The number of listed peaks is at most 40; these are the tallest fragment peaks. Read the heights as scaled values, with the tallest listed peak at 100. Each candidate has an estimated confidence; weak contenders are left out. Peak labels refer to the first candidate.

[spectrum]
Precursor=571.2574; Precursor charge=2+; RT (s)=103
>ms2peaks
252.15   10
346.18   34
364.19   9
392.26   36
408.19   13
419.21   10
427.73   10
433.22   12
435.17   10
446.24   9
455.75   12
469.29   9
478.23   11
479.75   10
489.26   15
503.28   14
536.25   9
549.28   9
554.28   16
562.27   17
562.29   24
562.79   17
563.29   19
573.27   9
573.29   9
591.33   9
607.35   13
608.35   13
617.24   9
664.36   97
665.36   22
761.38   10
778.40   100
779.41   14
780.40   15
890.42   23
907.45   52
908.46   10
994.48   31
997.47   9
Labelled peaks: 346.18: b3-H2O+, 364.19: b3+, 392.26: y4+, 478.23: b4+, 503.28: y5-NH3+, 562.29: p-H2O++, 607.35: y6+, 664.36: y7+, 665.36: y7+ 13C, 761.38: y8-NH3+, 778.40: y8+, 779.41: y8+ 13C, 890.42: y9-NH3+, 907.45: y9+, 908.46: y9+ 13C, 994.48: y10+
Ranked matches: {"FSENGSQSSAK": "99%"}
Theoretical neutral mass: 1140.5047 Da; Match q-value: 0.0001; Organism: Saccharomyces cerevisiae; Measured neutral mass: 1140.500 Da; Order taken from the database: S6-Q7, S8-K11

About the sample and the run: The sample was prepared from Saccharomyces cerevisiae. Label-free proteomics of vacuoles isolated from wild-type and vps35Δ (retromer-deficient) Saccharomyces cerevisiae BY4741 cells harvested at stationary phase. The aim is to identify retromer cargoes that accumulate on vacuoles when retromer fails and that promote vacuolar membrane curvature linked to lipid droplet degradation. Conditions of this sample: strain: BY4741; material: isolated vacuoles; genotype: vps35 deletion; time: stationary phase. Proteolysis: trypsin. Low-resolution MS/MS; allow 0.5 m/z on fragment masses.